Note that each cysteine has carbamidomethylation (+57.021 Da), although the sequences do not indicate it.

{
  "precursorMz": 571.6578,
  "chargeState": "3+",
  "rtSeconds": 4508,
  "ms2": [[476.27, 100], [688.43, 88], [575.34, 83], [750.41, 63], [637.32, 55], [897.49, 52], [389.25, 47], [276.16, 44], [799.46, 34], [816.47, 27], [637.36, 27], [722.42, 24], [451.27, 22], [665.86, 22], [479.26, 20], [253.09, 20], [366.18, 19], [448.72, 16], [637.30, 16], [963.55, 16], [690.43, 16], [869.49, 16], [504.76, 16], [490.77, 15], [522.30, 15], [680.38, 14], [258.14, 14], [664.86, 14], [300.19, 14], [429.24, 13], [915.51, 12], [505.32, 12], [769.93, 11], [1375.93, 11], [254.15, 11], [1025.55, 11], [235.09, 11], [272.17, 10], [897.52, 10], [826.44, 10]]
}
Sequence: ASLIHDIFQLVSIEK (99%)
Mods: none; Monoisotopic mass: 1711.9509 Da; Precursor error: +0.4 ppm; Backbone bonds with an ion: 8 of 14; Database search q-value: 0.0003; Residues the ladder does not order: A1-I4, S12-K15
Labelled peaks: 253.09 HD internal, 254.15 b3-18, 258.14 y2-18, 300.19 LVS internal, 366.18 IHD internal, 451.27 SLIH internal, 476.27 y4, 479.26 LIHD internal, 504.76 b9-17(2+), 522.30 b5, 575.34 y5, 637.32 b6, 664.86 y11(2+), 688.43 y6, 722.42 a7, 750.41 b7, 799.46 y7-17, 816.47 y7, 869.49 a8, 897.49 b8, 963.55 y8, 1025.55 b9

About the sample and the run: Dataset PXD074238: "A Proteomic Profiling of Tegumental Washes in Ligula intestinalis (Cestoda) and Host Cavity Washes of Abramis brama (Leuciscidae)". The sample: extract: PBS wash with protease inhibitors. Digestion protease: trypsin. Acquisition instrument: timsTOF Pro.